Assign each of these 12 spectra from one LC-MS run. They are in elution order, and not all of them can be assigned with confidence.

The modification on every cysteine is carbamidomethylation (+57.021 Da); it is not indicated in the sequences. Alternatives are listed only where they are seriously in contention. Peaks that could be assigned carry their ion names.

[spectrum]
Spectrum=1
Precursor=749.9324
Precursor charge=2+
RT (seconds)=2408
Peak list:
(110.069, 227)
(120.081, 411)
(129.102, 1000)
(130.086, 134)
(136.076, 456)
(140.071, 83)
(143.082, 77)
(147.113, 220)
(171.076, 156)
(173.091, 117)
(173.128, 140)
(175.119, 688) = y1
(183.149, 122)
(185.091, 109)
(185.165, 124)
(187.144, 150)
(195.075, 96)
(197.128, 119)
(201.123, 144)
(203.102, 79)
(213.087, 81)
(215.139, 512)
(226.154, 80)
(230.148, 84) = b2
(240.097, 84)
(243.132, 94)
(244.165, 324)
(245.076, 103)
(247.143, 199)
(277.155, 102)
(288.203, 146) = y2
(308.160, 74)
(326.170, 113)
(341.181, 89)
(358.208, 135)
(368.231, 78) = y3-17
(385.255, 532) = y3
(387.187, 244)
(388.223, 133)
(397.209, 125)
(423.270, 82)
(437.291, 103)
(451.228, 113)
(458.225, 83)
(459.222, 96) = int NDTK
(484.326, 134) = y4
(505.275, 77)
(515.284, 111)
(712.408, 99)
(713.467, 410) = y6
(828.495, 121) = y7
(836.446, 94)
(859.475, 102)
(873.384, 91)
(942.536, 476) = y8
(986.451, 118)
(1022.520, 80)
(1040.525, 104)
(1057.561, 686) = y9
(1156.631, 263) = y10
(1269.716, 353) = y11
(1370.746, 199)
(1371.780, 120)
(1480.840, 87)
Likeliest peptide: KTLVDNDTKVPLR
P(correct): 99%
Bonds covered: 10 of 12

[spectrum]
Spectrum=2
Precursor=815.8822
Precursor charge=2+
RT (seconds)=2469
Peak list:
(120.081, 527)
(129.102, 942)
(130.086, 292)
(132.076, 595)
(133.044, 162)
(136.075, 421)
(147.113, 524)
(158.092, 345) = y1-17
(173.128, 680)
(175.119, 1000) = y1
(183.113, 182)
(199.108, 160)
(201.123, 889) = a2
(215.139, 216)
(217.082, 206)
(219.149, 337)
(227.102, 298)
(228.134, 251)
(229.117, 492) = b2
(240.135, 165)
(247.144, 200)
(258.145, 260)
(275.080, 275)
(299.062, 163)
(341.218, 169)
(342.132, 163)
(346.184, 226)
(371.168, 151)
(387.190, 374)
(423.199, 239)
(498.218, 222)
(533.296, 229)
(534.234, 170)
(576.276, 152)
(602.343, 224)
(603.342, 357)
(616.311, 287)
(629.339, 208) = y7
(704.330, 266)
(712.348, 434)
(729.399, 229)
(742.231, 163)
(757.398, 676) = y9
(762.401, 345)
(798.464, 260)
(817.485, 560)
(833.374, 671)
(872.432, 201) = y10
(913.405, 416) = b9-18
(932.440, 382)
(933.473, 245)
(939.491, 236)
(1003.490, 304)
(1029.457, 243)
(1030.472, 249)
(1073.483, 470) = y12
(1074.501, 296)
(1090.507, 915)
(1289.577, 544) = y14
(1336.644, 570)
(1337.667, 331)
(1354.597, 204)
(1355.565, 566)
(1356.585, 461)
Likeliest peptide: EVISESNDGASGGGPVR
P(correct): 90%
Bonds covered: 7 of 16

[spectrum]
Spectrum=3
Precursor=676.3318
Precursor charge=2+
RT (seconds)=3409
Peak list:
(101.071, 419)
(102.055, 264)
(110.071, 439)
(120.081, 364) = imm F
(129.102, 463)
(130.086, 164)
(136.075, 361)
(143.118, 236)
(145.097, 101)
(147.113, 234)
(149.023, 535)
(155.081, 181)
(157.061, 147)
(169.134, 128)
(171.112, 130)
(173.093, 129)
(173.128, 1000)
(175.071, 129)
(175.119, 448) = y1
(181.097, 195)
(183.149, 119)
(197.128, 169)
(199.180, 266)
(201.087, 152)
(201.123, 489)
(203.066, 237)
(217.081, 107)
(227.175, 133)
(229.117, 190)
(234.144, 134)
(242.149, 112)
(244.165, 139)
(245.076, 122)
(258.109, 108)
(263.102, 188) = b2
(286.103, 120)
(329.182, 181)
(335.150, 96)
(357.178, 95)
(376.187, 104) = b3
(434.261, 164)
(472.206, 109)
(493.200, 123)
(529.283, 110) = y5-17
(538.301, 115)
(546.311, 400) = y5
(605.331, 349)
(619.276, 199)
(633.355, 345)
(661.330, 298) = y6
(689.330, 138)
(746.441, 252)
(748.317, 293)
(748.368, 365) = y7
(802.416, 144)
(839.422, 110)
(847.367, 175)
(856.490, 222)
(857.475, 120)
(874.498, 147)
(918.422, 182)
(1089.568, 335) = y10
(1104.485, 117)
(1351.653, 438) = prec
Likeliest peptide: FDIIDSDGTGRR
P(correct): 99%
Bonds covered: 6 of 11

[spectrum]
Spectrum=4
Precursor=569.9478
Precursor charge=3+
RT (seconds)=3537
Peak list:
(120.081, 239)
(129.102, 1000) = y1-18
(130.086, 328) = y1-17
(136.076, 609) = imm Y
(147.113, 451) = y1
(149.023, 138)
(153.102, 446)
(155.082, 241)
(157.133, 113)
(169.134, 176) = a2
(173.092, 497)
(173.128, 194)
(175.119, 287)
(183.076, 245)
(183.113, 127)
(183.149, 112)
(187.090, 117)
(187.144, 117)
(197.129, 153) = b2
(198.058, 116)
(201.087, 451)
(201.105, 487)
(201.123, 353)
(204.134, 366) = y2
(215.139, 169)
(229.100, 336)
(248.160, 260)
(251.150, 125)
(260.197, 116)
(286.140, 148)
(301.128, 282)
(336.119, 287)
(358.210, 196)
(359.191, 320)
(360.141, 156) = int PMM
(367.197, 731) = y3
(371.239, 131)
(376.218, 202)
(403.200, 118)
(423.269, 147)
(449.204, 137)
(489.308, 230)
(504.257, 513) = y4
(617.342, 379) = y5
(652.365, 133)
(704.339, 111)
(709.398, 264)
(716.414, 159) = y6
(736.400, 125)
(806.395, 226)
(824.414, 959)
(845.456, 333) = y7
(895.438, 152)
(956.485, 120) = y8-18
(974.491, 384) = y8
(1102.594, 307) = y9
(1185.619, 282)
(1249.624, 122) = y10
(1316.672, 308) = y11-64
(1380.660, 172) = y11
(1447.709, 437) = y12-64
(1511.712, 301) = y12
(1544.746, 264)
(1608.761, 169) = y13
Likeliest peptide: VPMMM(ox)KEEVLHYGK
P(correct): 65%
Also possible: VPMM(ox)MKEEVLHYGK (confidence 20%); VPM(ox)MMKEEVLHYGK (confidence 15%)
Positional isomers that this scan does not fully resolve.

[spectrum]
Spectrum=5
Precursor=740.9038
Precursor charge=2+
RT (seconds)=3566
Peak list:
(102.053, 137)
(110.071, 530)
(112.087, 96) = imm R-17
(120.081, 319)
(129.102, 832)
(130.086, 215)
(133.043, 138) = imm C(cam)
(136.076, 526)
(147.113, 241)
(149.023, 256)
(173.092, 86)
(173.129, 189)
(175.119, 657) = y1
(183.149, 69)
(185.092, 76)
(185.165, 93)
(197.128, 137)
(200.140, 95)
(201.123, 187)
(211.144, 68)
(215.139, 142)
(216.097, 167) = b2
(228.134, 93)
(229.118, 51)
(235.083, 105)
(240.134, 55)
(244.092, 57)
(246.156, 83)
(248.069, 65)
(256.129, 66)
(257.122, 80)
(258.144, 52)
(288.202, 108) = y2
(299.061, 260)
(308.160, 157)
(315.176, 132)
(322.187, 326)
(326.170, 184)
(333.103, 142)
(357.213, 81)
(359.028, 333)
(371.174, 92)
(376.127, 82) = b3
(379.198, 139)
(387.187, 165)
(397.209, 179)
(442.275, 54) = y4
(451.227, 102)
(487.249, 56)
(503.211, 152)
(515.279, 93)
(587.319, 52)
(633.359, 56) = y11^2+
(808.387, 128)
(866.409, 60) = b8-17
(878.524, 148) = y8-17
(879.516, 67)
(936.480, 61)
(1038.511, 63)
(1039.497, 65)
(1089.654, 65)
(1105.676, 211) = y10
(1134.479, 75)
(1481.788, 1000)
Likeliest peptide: TNCPLPTVRPGLR
P(correct): 90%
Bonds covered: 5 of 12

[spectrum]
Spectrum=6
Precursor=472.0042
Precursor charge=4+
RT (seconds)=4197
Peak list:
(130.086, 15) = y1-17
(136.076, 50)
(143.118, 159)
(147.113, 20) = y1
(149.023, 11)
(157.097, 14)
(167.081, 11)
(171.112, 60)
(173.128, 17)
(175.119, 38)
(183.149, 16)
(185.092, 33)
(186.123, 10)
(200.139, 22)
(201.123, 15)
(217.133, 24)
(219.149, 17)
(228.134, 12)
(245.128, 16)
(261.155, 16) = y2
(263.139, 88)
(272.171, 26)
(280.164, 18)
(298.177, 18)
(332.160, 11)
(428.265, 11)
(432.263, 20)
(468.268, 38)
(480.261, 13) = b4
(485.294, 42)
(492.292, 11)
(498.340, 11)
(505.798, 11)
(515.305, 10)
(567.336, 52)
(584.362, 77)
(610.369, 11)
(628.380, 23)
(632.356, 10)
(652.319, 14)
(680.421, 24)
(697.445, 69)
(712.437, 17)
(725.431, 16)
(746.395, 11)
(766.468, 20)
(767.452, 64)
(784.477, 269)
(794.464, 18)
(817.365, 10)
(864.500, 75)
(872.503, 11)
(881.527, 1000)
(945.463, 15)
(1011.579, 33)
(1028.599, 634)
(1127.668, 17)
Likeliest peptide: FGKFPSAVTHNEPLVNK
P(correct): 60%
Also possible: something else (confidence 40%)

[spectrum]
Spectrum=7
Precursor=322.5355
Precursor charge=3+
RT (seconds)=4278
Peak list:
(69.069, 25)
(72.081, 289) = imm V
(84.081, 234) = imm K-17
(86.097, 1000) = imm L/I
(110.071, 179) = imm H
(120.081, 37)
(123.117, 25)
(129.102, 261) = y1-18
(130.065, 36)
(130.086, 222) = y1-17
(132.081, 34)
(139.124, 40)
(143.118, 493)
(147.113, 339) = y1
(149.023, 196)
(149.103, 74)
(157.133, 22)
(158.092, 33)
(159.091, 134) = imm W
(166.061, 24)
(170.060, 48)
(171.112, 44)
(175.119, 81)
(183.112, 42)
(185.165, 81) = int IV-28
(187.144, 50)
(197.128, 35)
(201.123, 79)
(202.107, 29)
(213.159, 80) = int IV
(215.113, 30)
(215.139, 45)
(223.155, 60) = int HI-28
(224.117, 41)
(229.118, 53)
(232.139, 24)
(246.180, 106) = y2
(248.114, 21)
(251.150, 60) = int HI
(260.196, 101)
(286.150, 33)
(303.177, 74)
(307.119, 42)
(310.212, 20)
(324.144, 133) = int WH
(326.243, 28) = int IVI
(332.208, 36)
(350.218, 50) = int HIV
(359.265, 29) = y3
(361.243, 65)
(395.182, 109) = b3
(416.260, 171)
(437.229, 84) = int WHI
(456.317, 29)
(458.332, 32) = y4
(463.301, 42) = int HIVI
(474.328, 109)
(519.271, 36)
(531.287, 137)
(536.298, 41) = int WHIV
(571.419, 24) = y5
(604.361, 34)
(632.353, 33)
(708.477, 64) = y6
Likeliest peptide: AWHIVIVK
P(correct): 99%
Bonds covered: 6 of 7

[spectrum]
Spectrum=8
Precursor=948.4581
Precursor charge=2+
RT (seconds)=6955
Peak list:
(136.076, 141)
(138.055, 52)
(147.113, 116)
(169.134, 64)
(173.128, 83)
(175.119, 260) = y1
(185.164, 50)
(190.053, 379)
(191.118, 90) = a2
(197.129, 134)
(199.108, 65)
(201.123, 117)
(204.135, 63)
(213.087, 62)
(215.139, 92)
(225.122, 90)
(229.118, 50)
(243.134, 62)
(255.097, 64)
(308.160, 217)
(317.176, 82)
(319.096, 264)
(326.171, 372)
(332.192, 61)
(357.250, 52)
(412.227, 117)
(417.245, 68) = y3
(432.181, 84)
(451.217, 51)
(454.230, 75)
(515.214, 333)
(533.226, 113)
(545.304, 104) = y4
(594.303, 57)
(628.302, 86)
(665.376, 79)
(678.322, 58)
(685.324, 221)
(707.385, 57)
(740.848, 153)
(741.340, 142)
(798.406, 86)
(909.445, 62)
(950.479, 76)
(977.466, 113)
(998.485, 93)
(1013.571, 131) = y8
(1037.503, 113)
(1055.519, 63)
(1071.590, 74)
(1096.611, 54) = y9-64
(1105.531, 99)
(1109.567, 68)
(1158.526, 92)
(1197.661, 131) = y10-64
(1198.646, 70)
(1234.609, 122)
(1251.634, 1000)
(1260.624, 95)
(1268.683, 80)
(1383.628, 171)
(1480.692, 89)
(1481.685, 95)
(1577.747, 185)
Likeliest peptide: AFEDTATM(ox)NQLIQLER
P(correct): 90%
Bonds covered: 4 of 15

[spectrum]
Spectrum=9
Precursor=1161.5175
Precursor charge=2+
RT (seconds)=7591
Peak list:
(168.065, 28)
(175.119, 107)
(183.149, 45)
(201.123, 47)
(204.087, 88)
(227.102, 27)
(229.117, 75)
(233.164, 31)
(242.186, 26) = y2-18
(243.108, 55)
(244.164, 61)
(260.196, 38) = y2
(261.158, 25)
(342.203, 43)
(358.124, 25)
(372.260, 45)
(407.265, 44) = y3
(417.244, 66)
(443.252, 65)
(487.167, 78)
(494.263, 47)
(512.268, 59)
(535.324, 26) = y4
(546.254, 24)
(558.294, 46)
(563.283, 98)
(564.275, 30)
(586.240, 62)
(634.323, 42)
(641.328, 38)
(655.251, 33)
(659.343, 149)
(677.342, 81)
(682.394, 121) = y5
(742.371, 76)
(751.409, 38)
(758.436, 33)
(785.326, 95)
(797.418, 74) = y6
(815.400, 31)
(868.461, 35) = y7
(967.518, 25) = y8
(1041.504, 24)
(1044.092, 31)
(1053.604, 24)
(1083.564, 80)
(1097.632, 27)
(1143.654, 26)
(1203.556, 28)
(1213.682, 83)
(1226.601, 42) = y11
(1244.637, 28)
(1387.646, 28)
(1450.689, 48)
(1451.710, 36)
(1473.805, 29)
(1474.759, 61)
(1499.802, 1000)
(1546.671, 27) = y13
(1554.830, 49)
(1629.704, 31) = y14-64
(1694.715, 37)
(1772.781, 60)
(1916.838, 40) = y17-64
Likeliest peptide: VNQSTVM(ox)CCSGDVADFQFLK
P(correct): 90%
Bonds covered: 9 of 19

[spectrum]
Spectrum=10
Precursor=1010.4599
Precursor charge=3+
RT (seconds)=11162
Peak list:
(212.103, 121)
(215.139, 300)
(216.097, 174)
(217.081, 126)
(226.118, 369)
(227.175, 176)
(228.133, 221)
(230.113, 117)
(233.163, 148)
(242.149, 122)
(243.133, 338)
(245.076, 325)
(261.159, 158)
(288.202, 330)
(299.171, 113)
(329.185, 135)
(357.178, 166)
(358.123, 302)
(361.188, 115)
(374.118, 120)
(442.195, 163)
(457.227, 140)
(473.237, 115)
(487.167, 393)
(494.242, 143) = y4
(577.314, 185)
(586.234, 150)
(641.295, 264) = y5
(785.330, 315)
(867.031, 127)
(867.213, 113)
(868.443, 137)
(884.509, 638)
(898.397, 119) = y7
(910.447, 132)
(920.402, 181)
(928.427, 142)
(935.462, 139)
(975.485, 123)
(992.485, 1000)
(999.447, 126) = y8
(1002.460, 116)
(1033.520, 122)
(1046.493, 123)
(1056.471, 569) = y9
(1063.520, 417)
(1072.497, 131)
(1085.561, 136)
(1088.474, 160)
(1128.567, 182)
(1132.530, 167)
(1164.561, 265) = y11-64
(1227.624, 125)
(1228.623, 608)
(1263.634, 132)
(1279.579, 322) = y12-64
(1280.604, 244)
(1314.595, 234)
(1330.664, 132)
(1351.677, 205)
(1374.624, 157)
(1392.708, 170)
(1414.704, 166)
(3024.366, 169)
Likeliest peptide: (pyro)-QVEIDSQQCM(ox)LEILDTAGTEQFTAM(ox)R
P(correct): 60%
Also possible: something else (confidence 40%)

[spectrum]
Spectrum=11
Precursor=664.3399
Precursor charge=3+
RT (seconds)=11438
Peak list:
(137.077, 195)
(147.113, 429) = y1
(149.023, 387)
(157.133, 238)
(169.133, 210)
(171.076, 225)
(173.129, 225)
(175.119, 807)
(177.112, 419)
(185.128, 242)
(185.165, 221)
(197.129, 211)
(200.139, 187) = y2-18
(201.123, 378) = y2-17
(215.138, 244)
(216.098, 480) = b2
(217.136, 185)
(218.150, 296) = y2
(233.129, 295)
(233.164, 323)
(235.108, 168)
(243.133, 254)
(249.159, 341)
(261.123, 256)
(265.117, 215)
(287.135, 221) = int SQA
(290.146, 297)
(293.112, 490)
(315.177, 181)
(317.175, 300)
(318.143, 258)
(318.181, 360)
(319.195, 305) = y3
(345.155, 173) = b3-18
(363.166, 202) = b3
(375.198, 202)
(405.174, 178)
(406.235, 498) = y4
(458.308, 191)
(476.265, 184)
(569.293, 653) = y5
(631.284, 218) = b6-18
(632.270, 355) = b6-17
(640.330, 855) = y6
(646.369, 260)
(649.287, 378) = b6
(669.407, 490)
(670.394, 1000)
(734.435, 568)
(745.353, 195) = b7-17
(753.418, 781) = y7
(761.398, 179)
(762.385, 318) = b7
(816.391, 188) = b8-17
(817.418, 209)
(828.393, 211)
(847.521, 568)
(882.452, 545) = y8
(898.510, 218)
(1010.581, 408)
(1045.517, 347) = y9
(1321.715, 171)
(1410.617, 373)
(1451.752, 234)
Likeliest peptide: NTFSQAIALYELAYSTAK
P(correct): 99%
Bonds covered: 13 of 17

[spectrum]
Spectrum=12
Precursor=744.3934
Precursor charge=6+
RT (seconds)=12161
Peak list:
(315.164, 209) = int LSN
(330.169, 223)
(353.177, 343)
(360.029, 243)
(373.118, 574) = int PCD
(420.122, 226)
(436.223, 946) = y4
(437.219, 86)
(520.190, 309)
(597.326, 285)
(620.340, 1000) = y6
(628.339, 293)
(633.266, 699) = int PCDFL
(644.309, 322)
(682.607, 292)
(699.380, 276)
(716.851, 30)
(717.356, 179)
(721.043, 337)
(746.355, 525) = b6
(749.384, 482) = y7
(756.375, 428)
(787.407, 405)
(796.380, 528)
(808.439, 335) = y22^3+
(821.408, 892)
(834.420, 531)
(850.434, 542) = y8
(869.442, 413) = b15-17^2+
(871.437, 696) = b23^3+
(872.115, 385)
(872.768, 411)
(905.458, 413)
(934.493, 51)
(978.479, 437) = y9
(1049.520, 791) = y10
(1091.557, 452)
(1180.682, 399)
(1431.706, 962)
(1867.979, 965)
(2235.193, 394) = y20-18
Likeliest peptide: LIPCDFLIPVHTHNPVQGGLHHEILLSNFLAQTEALMTGK
P(correct): 60%
Also possible: something else (confidence 40%)

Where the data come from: Source organism: Schistosoma mansoni. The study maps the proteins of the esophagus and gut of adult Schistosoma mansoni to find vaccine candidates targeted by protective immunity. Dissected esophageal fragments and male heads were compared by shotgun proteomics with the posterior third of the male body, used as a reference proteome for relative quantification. The sample: material: male posterior third (back end); time: adult, 45 days after mouse infection; sex: male. Proteolysis: trypsin.